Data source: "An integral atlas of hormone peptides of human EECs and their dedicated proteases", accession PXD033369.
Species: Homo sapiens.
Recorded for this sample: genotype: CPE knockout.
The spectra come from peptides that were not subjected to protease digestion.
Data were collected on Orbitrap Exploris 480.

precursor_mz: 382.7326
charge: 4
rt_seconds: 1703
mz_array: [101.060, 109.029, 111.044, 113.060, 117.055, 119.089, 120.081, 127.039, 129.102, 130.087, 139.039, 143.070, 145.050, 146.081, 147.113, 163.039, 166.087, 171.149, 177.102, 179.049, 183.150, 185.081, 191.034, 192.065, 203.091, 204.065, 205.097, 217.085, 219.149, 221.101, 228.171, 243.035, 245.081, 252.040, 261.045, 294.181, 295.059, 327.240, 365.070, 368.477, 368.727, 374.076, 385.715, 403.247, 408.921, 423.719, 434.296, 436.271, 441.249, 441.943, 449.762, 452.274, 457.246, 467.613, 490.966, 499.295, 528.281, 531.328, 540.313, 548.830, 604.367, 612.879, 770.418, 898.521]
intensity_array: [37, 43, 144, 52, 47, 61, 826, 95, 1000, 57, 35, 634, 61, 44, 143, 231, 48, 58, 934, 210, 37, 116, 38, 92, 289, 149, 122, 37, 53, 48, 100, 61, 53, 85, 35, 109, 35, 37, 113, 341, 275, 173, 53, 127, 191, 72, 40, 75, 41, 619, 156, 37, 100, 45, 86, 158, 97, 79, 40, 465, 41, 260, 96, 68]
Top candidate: GFVKVVKNKAYFK (confidence 0.99)
Calculated mass: 1526.8973 Da
Error: +2.6 ppm
Intensity explained: 64%
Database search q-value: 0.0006
Source protein: Large ribosomal subunit protein uL18 (RPL5, P46777)
Protein's organism: Homo sapiens
Neutral mass: 1526.901 Da
Annotation:
120.081 → immonium F
129.102 → y1-H2O
130.087 → y1-NH3
147.113 → y1
177.102 → a2
205.097 → b2
228.171 → int(VK)
294.181 → y2
327.240 → int(VKV)
368.477 → y12⁴⁺
368.727 → y12⁴⁺+i
385.715 → y6²⁺
408.921 → y10³⁺
441.249 → y7-NH3²⁺
441.943 → y11³⁺
449.762 → y7²⁺
457.246 → y3
490.966 → y12³⁺
499.295 → y8²⁺
528.281 → y4
531.328 → b5
540.313 → y9-NH3²⁺
548.830 → y9²⁺
604.367 → y10-NH3²⁺
612.879 → y10²⁺
770.418 → y6
898.521 → y7